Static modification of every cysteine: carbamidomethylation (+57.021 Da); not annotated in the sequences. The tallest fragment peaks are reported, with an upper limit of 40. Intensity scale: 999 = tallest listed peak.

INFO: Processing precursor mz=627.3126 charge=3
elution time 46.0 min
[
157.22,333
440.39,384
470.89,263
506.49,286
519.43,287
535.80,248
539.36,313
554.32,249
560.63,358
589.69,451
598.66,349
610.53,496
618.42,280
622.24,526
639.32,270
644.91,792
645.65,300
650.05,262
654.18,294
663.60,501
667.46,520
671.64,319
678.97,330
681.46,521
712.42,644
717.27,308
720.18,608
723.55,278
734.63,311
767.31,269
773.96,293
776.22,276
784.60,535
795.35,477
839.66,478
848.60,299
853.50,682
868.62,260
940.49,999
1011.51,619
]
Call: ALQELENAASGDAAVHQR
ID confidence: 0.99
Also possible: none
Molecular formula: C77H126N26O29 | Mass error: -1.3 ppm | Matched intensity: 46% | Bonds covered: 11 of 17 | Protein: Regulation of nuclear pre-mRNA domain-containing protein 1A (RPRD1A, A0A6J0UKH4) | Position in protein: 167-184
Identified fragments: y3 = 440.39; y4 = 539.36; y5 = 610.53; y6 = 681.46; y8 = 853.50; y10 = 1011.51; y10^2 = 506.49; y12^2 = 598.66; y13^2 = 663.60; y14^2 = 720.18; y15^2 = 784.60; y16^2 = 848.60; b14^2 = 671.64; a2 = 157.22; y9^2 or b9^2 = 470.89; y9 or b9 = 940.49

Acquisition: Organism of origin: Pogona vitticeps. Digested with trypsin. Instrument = Orbitrap Fusion Lumos. The fragment scans are low resolution (about ±0.5 m/z).